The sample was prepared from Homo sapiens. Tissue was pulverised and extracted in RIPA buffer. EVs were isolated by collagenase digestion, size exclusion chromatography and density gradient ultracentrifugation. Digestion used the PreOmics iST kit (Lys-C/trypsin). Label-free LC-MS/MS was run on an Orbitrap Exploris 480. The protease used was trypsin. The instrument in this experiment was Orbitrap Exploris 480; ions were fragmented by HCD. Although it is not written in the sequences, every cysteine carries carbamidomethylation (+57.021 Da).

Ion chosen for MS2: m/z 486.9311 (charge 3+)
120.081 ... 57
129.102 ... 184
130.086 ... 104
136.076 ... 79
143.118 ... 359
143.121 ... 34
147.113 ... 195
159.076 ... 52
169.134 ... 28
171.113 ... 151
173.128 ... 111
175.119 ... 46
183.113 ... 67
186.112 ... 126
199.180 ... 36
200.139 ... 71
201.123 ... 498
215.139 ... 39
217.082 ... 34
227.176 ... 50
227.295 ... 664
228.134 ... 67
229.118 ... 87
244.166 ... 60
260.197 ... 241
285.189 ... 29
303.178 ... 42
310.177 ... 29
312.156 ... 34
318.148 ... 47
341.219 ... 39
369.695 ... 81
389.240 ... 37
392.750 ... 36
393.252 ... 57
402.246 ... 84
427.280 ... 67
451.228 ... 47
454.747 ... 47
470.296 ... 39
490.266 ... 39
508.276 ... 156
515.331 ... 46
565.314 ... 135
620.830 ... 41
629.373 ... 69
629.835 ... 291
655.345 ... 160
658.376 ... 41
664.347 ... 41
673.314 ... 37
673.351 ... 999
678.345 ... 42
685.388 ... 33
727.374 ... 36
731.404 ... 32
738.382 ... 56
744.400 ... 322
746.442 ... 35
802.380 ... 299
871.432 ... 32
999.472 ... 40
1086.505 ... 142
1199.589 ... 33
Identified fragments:
147.11 → y1 +K
260.20 → y2 +L
389.24 → y3 +E
565.31 → y9^2
629.84 → y10^2 +E
673.35 → y11^2 +S
201.12 → b2 +IS
1199.59 → b10
129.10 → y1-H2O
130.09 → y1-NH3
620.83 → y10-H2O^2
664.35 → y11-H2O^2
183.11 → b2-H2O
312.16 → b3-H2O
173.13 → a2
Shortlist:
#1 ISELERNVEELK, 99%
Elemental formula: C62H107N17O23
Error: -0.8 ppm
Protein match: Laminin subunit beta-1 (LAMB1, P07942)